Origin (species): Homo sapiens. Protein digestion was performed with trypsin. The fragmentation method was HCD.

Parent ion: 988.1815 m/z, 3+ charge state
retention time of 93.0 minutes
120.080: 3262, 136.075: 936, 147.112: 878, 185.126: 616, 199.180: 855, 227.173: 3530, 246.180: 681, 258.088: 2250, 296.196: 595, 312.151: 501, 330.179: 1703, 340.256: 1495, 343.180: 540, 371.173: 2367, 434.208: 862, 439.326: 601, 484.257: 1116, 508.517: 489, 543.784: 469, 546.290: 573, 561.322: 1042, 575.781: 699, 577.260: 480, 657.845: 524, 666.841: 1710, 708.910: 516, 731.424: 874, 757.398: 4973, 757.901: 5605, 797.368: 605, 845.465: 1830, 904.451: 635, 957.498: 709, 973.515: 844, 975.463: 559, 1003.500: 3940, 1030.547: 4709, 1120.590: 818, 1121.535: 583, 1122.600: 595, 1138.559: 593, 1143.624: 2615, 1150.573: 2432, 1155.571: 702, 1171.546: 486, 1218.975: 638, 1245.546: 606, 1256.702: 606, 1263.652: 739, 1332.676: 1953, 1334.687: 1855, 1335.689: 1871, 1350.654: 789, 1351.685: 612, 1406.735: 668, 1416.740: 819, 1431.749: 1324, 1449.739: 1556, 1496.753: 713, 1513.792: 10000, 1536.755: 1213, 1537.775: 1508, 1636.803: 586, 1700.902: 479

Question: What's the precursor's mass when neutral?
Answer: 2961.523 Da, where the mass equals 3 times (m/z − 1.00728).

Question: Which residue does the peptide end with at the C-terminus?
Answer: Residue: lysine (K).

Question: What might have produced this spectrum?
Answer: (+42.01)-GLYGIKDDVFLSVPC(+57.02)ILGQNGISDLVK, 90%

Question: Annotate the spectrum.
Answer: y1 = 147.112, y2 = 246.180, y5 = 561.322, y7 = 731.424, y8 = 845.465, y9 = 973.515, y10 = 1030.547, y11 = 1143.624, y12 = 1256.702, y13 = 1416.740, y14 = 1513.792, y14 2+ = 757.398, b5 = 546.290, b9 = 1003.500, b10 = 1150.573, b10 2+ = 575.781, b11 = 1263.652, b13 = 1449.739, y14-NH3 = 1496.753, b12-H2O = 1332.676, b12-H2O 2+ = 666.841, b13-H2O = 1431.749, b25-NH3 2+ = 1350.654, a2 = 185.126, int. IL-CO = 199.180, int. IL = 227.173, int. PC(+57.02) = 258.088, int. PC(+57.02)I = 371.173, int. PC(+57.02)IL = 484.257, Imm-F = 120.080, Imm-Y = 136.075, y14 2+ 13C = 757.901

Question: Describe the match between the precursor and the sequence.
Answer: The m/z should be 988.1913 in theory, so the error is -9.9 ppm.

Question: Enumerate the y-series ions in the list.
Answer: y1, y2, y5, y7, y8, y9, y10, y11, y12, y13 and y14.

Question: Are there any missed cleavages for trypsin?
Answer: 1 missed, following K6.

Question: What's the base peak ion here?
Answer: m/z: 1513.792 | Ion: y14 | Description: the last 14 residues (PCILGQNGISDLVK), charge 1+